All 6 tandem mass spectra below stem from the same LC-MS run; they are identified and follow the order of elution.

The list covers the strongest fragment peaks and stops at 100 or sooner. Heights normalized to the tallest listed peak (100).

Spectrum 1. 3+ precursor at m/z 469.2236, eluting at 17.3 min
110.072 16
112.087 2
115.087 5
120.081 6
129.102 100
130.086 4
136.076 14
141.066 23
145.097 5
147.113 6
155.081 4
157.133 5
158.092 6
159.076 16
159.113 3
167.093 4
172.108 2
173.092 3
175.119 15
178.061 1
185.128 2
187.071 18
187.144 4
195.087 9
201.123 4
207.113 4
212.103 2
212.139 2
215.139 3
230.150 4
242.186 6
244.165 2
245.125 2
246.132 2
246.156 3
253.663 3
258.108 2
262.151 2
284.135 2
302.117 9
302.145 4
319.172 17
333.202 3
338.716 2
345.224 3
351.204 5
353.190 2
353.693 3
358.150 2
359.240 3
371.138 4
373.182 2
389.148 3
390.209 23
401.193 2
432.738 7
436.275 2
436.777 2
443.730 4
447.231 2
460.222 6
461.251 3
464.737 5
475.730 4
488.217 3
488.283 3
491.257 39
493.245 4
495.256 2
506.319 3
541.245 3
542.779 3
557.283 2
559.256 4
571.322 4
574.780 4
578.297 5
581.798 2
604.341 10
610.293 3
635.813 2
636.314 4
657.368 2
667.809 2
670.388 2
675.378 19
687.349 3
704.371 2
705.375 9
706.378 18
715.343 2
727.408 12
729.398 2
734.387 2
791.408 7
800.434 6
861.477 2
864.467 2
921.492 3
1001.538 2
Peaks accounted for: 175.119 -> y(1); 246.156 -> y(2); 359.240 -> y(3); 488.283 -> y(4); 734.387 -> y(6); 791.408 -> y(7); 464.737 -> y(8)^2+; 493.245 -> y(9)^2+; 574.780 -> y(10)^2+; 610.293 -> y(11)^2+; 667.809 -> y(12)^2+; 187.071 -> b(2); 258.108 -> b(3); 158.092 -> y(1)-17; 571.322 -> y(5)-64; 670.388 -> y(6)-64; 727.408 -> y(7)-64; 864.467 -> y(8)-64; 432.738 -> y(8)-64^2+; 921.492 -> y(9)-64; 461.251 -> y(9)-64^2+; 542.779 -> y(10)-64^2+; 578.297 -> y(11)-64^2+; 635.813 -> y(12)-64^2+; 159.076 -> a(2); 110.072 -> imm H; 112.087 -> imm R-17; 136.076 -> imm Y
Peptide: ADAYGHGVM(ox)EIAR
ID confidence: 0.99
Lower-ranked matches: n/a
Cleavages seen: 11 of 12 | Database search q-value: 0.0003 | Protein: Alanine racemase (Cthe_2697, A3DIW7) | Location: 42-54 | Observed mass: 1404.649 Da

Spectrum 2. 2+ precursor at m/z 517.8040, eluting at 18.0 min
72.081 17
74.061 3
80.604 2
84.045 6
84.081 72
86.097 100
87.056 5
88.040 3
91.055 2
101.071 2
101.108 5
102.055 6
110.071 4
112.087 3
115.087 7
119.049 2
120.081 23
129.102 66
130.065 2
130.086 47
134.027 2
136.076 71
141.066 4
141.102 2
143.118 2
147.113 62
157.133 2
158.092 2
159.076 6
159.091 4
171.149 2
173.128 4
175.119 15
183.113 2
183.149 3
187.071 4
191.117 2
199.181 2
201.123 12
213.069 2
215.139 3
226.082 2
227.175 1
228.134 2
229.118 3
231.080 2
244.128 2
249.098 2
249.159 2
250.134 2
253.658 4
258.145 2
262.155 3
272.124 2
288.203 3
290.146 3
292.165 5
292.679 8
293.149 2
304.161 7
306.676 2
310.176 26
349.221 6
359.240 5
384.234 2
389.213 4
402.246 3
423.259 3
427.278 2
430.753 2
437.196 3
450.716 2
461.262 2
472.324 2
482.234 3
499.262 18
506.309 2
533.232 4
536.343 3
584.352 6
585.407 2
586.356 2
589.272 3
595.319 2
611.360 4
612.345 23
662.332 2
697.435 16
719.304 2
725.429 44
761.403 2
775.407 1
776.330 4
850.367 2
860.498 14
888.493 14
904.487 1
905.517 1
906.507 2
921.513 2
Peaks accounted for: 147.113 -> y(1); 310.176 -> y(2); 423.259 -> y(3); 536.343 -> y(4); 921.513 -> y(7); 461.262 -> y(7)^2+; 228.134 -> b(2); 384.234 -> b(3); 499.262 -> b(4); 250.134 -> b(4)^2+; 612.345 -> b(5); 306.676 -> b(5)^2+; 725.429 -> b(6); 888.493 -> b(7); 129.102 -> y(1)-18; 130.086 -> y(1)-17; 292.165 -> y(2)-18; 293.149 -> y(2)-17; 904.487 -> y(7)-17; 482.234 -> b(4)-17; 595.319 -> b(5)-17; 584.352 -> a(5); 697.435 -> a(6); 860.498 -> a(7); 199.181 -> int(IL-28); 201.123 -> int(DI-28); 227.175 -> int(IL); 229.118 -> int(DI); 84.081 -> imm K-17; 86.097 -> imm L/I; 87.056 -> imm N; 88.040 -> imm D; 101.108 -> imm K; 112.087 -> imm R-17; 136.076 -> imm Y
Peptide: INRDILYK
ID confidence: 0.99
Lower-ranked matches: n/a
Cleavages seen: 7 of 7 | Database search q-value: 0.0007 | Protein: Peptidase M16 domain protein (Cthe_0985, A3DE38) | Location: 184-191 | Observed mass: 1033.593 Da

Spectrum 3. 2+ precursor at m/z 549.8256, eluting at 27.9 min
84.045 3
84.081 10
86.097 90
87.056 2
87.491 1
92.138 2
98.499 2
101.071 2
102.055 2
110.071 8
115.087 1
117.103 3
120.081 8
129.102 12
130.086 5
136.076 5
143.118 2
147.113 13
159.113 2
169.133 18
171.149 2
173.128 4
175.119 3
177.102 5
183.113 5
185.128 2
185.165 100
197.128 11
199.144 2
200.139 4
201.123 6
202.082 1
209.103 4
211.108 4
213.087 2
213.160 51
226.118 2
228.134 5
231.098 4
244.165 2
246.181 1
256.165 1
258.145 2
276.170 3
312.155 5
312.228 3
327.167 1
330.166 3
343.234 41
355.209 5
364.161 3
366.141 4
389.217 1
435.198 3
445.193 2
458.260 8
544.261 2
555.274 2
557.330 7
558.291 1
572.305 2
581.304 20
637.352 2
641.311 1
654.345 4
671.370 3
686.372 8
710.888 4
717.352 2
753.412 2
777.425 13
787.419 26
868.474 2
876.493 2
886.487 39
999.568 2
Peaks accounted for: 147.113 -> y(1); 246.181 -> y(2); 343.234 -> y(3); 458.260 -> y(4); 557.330 -> y(5); 686.372 -> y(6); 787.419 -> y(7); 886.487 -> y(8); 999.568 -> y(9); 213.160 -> b(2); 312.228 -> b(3); 129.102 -> y(1)-18; 130.086 -> y(1)-17; 868.474 -> y(8)-18; 185.165 -> a(2); 169.133 -> int(PV-28); 173.128 -> int(VT-28); 183.113 -> int(VT-18); 197.128 -> int(PV); 201.123 -> int(VT); 213.087 -> int(DP); 231.098 -> int(TE); 312.155 -> int(VDP); 330.166 -> int(VTE); 445.193 -> int(TEVD); 84.045 -> imm E-18; 84.081 -> imm K-17; 86.097 -> imm L/I; 102.055 -> imm E
Peptide: VIVTEVDPVK
ID confidence: 0.99
Lower-ranked matches: n/a
Cleavages seen: 9 of 9 | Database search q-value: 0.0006 | Observed mass: 1097.637 Da

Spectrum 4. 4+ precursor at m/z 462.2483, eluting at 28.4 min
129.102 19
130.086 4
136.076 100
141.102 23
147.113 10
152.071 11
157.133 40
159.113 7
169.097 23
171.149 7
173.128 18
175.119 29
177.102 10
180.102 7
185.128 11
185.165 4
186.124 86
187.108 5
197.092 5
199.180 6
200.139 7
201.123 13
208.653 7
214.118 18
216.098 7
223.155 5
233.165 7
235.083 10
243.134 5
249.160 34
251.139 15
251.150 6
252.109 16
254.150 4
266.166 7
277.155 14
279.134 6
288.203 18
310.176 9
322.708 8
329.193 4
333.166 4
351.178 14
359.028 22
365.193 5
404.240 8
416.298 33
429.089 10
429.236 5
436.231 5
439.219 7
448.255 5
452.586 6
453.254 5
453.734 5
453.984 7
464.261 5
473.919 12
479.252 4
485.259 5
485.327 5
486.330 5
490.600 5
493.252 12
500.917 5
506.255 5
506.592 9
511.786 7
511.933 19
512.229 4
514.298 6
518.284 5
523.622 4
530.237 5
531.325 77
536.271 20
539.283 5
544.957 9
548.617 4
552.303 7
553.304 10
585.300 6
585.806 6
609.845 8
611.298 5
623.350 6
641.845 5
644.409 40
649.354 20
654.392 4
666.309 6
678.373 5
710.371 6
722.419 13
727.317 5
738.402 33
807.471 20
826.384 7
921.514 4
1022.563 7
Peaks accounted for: 175.119 -> y(1); 288.203 -> y(2); 416.298 -> y(3); 208.653 -> y(3)^2+; 531.325 -> y(4); 266.166 -> y(4)^2+; 644.409 -> y(5); 322.708 -> y(5)^2+; 807.471 -> y(6); 404.240 -> y(6)^2+; 921.514 -> y(7); 1022.563 -> y(8); 511.786 -> y(8)^2+; 585.300 -> y(9)^2+; 641.845 -> y(10)^2+; 710.371 -> y(11)^2+; 473.919 -> y(11)^3+; 511.933 -> y(12)^3+; 544.957 -> y(13)^3+; 214.118 -> b(2); 200.139 -> y(3)-17^2+; 514.298 -> y(4)-17; 553.304 -> y(9)-64^2+; 609.845 -> y(10)-64^2+; 678.373 -> y(11)-64^2+; 197.092 -> b(2)-17; 186.124 -> a(2); 216.098 -> int(TN); 223.155 -> int(HL-28); 249.160 -> int(YL-28); 251.150 -> int(HL); 252.109 -> int(NH); 277.155 -> int(YL); 351.178 -> int(VNH); 365.193 -> int(NHL); 464.261 -> int(VNHL); 512.229 -> int(NHLM(ox)); 136.076 -> imm Y; 585.806 -> y(9)^2+ 13C
Peptide: NVVNHLM(ox)TNYLDKLR
ID confidence: 0.99
Lower-ranked matches: n/a
Cleavages seen: 13 of 14 | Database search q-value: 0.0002 | Protein: AAA domain-containing protein (Cthe_3191, A3DKA7) | Location: 18-32 | Observed mass: 1844.964 Da

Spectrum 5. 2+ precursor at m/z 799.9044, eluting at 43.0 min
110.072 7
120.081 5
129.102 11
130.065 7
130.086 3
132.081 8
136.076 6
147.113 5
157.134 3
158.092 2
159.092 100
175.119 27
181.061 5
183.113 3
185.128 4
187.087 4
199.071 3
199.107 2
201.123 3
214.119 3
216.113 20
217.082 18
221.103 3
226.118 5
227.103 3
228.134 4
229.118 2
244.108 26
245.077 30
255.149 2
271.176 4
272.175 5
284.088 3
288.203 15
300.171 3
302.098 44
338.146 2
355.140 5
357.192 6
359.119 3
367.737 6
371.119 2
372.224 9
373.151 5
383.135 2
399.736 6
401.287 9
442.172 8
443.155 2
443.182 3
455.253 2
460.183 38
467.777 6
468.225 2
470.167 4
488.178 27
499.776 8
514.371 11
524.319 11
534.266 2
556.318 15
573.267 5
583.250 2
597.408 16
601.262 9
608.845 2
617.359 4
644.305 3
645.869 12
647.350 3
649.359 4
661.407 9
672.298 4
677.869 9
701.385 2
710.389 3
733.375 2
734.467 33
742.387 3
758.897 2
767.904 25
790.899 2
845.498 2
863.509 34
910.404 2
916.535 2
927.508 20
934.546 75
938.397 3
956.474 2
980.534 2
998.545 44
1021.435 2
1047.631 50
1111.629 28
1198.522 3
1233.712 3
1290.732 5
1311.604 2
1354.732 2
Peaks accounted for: 175.119 -> y(1); 288.203 -> y(2); 401.287 -> y(3); 514.371 -> y(4); 661.407 -> y(5); 399.736 -> y(6)^2+; 927.508 -> y(7); 998.545 -> y(8); 499.776 -> y(8)^2+; 1111.629 -> y(9); 556.318 -> y(9)^2+; 649.359 -> y(10)^2+; 1354.732 -> y(11); 677.869 -> y(11)^2+; 742.387 -> y(12)^2+; 245.077 -> b(2); 302.098 -> b(3); 488.178 -> b(4); 601.262 -> b(5); 672.298 -> b(6); 938.397 -> b(8); 1198.522 -> b(10); 1311.604 -> b(11); 158.092 -> y(1)-17; 271.176 -> y(2)-17; 597.408 -> y(5)-64; 734.467 -> y(6)-64; 367.737 -> y(6)-64^2+; 863.509 -> y(7)-64; 455.253 -> y(7)-18^2+; 934.546 -> y(8)-64; 980.534 -> y(8)-18; 467.777 -> y(8)-64^2+; 1047.631 -> y(9)-64; 524.319 -> y(9)-64^2+; 1233.712 -> y(10)-64; 617.359 -> y(10)-64^2+; 1290.732 -> y(11)-64; 645.869 -> y(11)-64^2+; 710.389 -> y(12)-64^2+; 284.088 -> b(3)-18; 470.167 -> b(4)-18; 583.250 -> b(5)-18; 1021.435 -> b(9)-64; 217.082 -> a(2); 460.183 -> a(4); 573.267 -> a(5); 644.305 -> a(6); 910.404 -> a(8); 767.904 -> precursor-64^2+; 790.899 -> precursor-18^2+; 157.134 -> int(LA-28); 185.128 -> int(LA); 216.113 -> int(GW-28); 244.108 -> int(GW); 272.175 -> int(WL-28); 300.171 -> int(WL); 338.146 -> int(AEH); 355.140 -> int(EGW-18); 357.192 -> int(GWL); 373.151 -> int(EGW); 110.072 -> imm H; 159.092 -> imm W
Peptide: DEGWLAEHM(ox)LILR
ID confidence: 0.99
Lower-ranked matches: n/a
Cleavages seen: 12 of 12 | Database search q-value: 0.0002 | Protein: Phosphoenolpyruvate carboxykinase [GTP] (pckG, A3DJE3) | Location: 237-249 | Observed mass: 1597.794 Da

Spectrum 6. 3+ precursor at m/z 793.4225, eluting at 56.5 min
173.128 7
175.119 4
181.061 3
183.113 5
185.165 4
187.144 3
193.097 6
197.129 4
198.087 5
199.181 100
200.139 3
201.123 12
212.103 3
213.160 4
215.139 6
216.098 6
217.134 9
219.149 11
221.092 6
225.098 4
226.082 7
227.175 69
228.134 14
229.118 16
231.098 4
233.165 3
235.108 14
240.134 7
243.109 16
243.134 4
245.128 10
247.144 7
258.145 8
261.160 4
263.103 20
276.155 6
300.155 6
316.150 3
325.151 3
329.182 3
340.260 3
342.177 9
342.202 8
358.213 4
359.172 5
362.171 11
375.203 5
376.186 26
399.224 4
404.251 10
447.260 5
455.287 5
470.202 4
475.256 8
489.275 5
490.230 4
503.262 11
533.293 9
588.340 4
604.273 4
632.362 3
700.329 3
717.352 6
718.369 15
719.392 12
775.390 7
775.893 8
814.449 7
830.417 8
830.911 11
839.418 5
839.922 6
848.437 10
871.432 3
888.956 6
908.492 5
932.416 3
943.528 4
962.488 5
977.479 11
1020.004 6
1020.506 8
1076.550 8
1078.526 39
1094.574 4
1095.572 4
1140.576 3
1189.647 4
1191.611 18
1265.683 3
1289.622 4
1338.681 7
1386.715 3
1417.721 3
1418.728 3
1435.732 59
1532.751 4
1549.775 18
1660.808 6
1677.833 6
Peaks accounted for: 276.155 -> y(2); 404.251 -> y(3); 533.293 -> y(4); 632.362 -> y(5); 719.392 -> y(6); 848.437 -> y(7); 977.479 -> y(8); 1078.526 -> y(9); 1191.611 -> y(10); 1338.681 -> y(11); 1435.732 -> y(12); 718.369 -> y(12)^2+; 1549.775 -> y(13); 775.390 -> y(13)^2+; 1677.833 -> y(14); 839.418 -> y(14)^2+; 888.956 -> y(15)^2+; 962.488 -> y(16)^2+; 1020.004 -> y(17)^2+; 1076.550 -> y(18)^2+; 227.175 -> b(2); 340.260 -> b(3); 455.287 -> b(4); 943.528 -> b(8); 258.145 -> y(2)-18; 1417.721 -> y(12)-18; 1532.751 -> y(13)-17; 1660.808 -> y(14)-17; 830.911 -> y(14)-17^2+; 199.181 -> a(2); 187.144 -> int(IT-28); 197.129 -> int(IT-18); 200.139 -> int(VQ-28); 201.123 -> int(LD-28); 212.103 -> int(NP); 215.139 -> int(IT); 217.134 -> int(PF-28); 219.149 -> int(FV-28); 228.134 -> int(VQ); 229.118 -> int(LD); 231.098 -> int(TE); 233.165 -> int(FI-28); 235.108 -> int(DF-28); 243.109 -> int(QN); 245.128 -> int(PF); 247.144 -> int(FV); 261.160 -> int(FI); 263.103 -> int(DF); 316.150 -> int(ESV); 342.177 -> int(VQN); 342.202 -> int(LLD); 358.213 -> int(PFI); 359.172 -> int(NPF); 362.171 -> int(DFV); 375.203 -> int(FVQ); 376.186 -> int(LDF); 475.256 -> int(LDFV); 490.230 -> int(DFVQ); 775.893 -> y(13)^2+ 13C; 839.922 -> y(14)^2+ 13C; 1020.506 -> y(17)^2+ 13C; 1418.728 -> y(12)-18 13C
Peptide: LLLDFVQNPFITEESVEKEK
ID confidence: 0.99
Lower-ranked matches: n/a
Cleavages seen: 17 of 19 | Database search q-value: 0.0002 | Protein: Peptidase M16 domain protein (Cthe_0985, A3DE38) | Location: 119-138 | Observed mass: 2377.246 Da

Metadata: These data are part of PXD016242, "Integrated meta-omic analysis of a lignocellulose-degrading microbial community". The sample: organism: SEM1b microbial consortium (Ruminiclostridium thermocellum, Coprothermobacter proteolyticus, Methanothermobacter thermautotrophicus and others); material: cells from culture; medium: spruce cellulose medium; time: 23 h. Peptides were produced with trypsin as the protease. Instrument: Q Exactive (fragmentation by HCD).